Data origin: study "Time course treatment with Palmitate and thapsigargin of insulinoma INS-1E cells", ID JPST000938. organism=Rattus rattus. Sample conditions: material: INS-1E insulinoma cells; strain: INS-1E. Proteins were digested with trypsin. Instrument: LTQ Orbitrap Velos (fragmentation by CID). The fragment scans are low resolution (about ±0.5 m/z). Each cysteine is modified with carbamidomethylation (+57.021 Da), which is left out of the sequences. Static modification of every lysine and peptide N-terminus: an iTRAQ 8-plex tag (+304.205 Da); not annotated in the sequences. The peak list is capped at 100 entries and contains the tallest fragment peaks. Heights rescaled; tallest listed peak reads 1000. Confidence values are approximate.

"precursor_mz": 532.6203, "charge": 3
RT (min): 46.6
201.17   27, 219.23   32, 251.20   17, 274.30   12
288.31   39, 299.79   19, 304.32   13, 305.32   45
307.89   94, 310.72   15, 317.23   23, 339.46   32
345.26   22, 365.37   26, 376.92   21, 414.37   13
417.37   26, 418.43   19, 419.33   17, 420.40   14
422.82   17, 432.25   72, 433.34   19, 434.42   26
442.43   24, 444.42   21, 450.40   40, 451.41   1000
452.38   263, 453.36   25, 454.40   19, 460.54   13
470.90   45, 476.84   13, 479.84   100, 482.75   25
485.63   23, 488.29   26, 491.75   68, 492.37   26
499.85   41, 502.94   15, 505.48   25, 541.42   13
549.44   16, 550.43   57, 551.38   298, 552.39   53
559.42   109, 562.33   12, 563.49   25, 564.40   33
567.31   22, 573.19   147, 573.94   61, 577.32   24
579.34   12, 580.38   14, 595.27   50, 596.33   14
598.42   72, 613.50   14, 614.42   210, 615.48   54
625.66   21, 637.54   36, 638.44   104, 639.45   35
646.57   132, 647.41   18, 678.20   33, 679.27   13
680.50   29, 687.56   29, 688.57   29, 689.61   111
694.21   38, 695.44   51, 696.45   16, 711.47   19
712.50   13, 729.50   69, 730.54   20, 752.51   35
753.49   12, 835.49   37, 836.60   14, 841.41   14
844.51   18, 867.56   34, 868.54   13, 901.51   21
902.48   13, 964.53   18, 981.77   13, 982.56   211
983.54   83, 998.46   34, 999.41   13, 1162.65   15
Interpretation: FVSGGDDYK, probability 99%
Precursor error: -3.9 ppm | Explained intensity: 52% | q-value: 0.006 | Measured neutral mass: 1594.839 Da | Peptide ends: one end was not made by the enzyme | Order not fixed by the main ion series: F1-V2
Interpreted peaks:
ion	m/z
y1	451.41
y2	614.42
y2 2+	307.89
y3	729.50
y5	901.51
y6 2+	479.84
b2	551.38
b3	638.44
b4	695.44
b5	752.51
b5 2+	376.92
b6	867.56
b7	982.56
y8 2+ or b8 2+	573.19
b2 iso1	552.39
y2 iso1	615.48
b3 iso1	639.45
b4 iso1	696.45
y3 iso1	730.54
b5 iso1	753.49
b6 iso1	868.54
y5 iso1	902.48
b7 iso1	983.54